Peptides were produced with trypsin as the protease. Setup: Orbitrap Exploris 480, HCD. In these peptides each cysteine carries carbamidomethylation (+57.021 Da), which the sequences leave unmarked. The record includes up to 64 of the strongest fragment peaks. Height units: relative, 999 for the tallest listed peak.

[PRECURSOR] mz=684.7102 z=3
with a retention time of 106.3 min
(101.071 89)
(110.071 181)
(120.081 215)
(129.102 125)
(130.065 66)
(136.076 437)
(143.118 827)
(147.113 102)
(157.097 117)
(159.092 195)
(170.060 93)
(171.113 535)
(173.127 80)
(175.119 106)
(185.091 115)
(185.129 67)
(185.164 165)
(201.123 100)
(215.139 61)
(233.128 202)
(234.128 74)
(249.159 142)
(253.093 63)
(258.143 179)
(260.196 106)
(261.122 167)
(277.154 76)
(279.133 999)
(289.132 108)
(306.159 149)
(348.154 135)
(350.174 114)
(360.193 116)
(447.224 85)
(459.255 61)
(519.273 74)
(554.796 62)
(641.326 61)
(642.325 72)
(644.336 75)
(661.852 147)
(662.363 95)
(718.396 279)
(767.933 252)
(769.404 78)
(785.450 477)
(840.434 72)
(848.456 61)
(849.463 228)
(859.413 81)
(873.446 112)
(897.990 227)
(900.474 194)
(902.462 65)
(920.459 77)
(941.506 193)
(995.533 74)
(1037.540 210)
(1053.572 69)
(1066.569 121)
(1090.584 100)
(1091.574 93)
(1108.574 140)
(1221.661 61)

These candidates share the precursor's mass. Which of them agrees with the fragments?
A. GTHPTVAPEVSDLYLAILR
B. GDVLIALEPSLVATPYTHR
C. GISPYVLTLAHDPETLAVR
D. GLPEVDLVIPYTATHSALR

C - GISPYVLTLAHDPETLAVR.

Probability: 0.99
Assigned peaks: [(110.071, "Imm-H"), (136.076, "Imm-Y"), (143.118, "a2"), (157.097, "internal SP-CO"), (171.113, "b2"), (173.127, "internal IS-CO"), (175.119, "y1"), (185.091, "internal SP"), (185.129, "internal LA"), (201.123, "internal IS"), (215.139, "internal LT"), (233.128, "internal PY-CO"), (253.093, "internal HD"), (258.143, "b3"), (261.122, "internal PY"), (348.154, "internal SPY"), (360.193, "internal PYV"), (447.224, "internal SPYV"), (519.273, "y9 2+"), (554.796, "y10 2+"), (661.852, "y12 2+"), (718.396, "y13 2+"), (767.933, "y14 2+"), (785.450, "y7"), (849.463, "y15 2+"), (897.990, "y16 2+"), (900.474, "y8"), (941.506, "y17 2+"), (1037.540, "y9"), (1108.574, "y10"), (1221.661, "y11")]